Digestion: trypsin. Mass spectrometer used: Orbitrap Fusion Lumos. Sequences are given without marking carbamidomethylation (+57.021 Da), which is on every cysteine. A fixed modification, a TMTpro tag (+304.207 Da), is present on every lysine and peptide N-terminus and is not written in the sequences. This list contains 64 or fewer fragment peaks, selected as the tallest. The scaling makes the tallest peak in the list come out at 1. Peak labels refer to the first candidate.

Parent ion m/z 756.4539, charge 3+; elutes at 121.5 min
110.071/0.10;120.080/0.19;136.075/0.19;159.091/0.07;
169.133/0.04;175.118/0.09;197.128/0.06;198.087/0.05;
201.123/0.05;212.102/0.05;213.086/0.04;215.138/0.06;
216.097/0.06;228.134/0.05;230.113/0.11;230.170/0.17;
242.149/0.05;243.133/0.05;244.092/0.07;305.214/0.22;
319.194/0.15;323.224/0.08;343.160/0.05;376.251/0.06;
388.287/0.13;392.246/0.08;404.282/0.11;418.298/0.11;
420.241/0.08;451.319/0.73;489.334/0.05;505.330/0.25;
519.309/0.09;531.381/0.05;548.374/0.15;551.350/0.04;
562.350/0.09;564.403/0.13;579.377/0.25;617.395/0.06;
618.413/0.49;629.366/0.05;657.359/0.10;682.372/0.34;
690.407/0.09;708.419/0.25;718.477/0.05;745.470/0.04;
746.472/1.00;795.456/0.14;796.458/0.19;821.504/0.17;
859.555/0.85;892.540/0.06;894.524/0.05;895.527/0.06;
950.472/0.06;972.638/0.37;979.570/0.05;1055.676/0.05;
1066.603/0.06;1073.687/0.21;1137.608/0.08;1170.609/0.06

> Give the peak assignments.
{"197.13": "internal IT-H2O", "198.09": "internal QS-H2O", "212.10": "internal TQ-H2O", "215.14": "internal IT", "216.10": "internal QS", "230.11": "internal TQ", "242.15": "internal LQ", "243.13": "internal LE", "305.21": "intact tag", "392.25": "b1", "451.32": "y1", "505.33": "b2", "562.35": "y2-NH3", "579.38": "y2", "618.41": "b3", "690.41": "y3-H2O", "708.42": "y3", "718.48": "a4", "746.47": "b4", "821.50": "y4", "859.56": "b5", "892.54": "y5", "972.64": "b6", "979.57": "y6", "1055.68": "b7-H2O", "1066.60": "y7", "1073.69": "b7"}

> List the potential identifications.
SLLQLITQSSALEQK
Est. probability: 99%
Runners-up: none found

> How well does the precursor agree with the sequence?
That is an error of +0.2 ppm, since the calculated m/z is 756.4537.

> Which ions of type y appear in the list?
y1, y2, y3, y4, y5, y6 and y7.